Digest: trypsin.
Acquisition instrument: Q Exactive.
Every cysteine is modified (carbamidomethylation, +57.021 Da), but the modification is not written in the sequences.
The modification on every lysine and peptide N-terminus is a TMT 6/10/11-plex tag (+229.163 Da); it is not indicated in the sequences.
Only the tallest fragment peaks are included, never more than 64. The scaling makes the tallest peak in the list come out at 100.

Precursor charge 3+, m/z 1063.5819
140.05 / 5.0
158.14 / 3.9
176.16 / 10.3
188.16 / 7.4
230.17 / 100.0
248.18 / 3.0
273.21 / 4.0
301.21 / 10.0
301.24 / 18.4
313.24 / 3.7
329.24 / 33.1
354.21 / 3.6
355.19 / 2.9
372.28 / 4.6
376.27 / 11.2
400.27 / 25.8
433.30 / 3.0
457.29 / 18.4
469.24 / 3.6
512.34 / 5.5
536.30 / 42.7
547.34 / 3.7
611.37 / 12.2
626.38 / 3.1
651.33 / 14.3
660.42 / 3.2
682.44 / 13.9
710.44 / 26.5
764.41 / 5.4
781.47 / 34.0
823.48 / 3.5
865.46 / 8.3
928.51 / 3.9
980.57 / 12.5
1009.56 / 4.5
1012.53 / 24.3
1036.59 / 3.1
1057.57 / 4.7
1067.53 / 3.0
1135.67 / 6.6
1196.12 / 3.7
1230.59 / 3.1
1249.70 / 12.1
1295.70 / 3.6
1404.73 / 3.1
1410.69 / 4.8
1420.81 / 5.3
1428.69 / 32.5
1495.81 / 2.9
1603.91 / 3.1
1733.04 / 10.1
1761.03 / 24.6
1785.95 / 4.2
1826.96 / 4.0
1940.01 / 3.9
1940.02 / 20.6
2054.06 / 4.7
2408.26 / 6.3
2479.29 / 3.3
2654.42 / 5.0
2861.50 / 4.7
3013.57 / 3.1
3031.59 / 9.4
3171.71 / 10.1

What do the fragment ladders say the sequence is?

The 3+ precursor ion, m/z 1063.5819, has neutral mass 3187.724 Da.

y fragments, read from the C-terminus, starting with one water and one proton (19.018):
y1 376.27: +357.25 = K(+229.16)
y2 536.30: +160.03 = C(+57.02)
y3 651.33: +115.03 = D
y4 764.41: +113.08 = L/I
y5 865.46: +101.05 = T
y6 1012.53: +147.07 = F
y ion 1230.59: +218.06 = a gap consistent with A + M(+15.99), or M + S
y ion 1428.69: +198.10 = a gap consistent with P + T
y ion 1785.95: +357.26 = K(+229.16)
y ion 1940.02: +154.07 = a gap consistent with G + P
y ion 2054.06: +114.04 = N
y ion 2408.26: +354.20 = unidentified residues
y ion 2479.29: +71.03 = A
Between the last y ion and the whole peptide (MH+): 709.44 = unidentified residues

b ions in order from the N-terminus, measured from a proton (1.007):
b1 329.24: +328.23 = V with the terminal +229.16
b2 400.27: +71.03 = A
b3 457.29: +57.02 = G
b5 611.37: +154.08 = a gap consistent with G + P
b6 710.44: +99.07 = V
b7 781.47: +71.03 = A
b ion 1036.59: +255.12 = unidentified residues
b ion 1135.67: +99.08 = V
b ion 1249.70: +114.03 = N
b ion 1761.03: +511.33 = unidentified residues

Combined: VAG<gap 154.08>VA<gap 255.12>VN<gap 154.07>K<gap 198.10><gap 218.06>FTLDCK. These steps give only the mass of each gap. Leu and Ile weigh the same, so both are written L.

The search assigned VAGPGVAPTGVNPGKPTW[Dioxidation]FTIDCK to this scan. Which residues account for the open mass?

154.08 = PG (calculated 154.074)
255.12 = PTG (calculated 255.122)
154.07 = PG (calculated 154.074)
198.10 = PT (calculated 198.100)
218.06 = W[Dioxidation] (calculated 218.069)
Peptide mass: 3187.731 Da (calculated).

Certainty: probable
Annotation:
* 376.27 = y1
* 536.30 = y2
* 651.33 = y3
* 764.41 = y4
* 865.46 = y5
* 1012.53 = y6
* 1230.59 = y7
* 1428.69 = y9
* 1785.95 = y10
* 1940.02 = y12
* 2054.06 = y13
* 2408.26 = y17
* 2479.29 = y18
* 329.24 = b1
* 400.27 = b2
* 457.29 = b3
* 611.37 = b5
* 710.44 = b6
* 781.47 = b7
* 1036.59 = b10
* 1135.67 = b11
* 1249.70 = b12
* 1761.03 = b15
* 1410.69 = y9-H2O
* 1196.12 = y17-NH3^2
* 301.24 = a1
* 372.28 = a2
* 682.44 = a6
* 1733.04 = a15
* 1057.57 = parent-H2O^3
* 355.19 = int(PTGV)
* 469.24 = int(PTGVN)
* 512.34 = int(PGK)
* 626.38 = int(NPGK)
* 928.51 = int(PGKPTW[Dioxidation])
* 230.17 = whole tag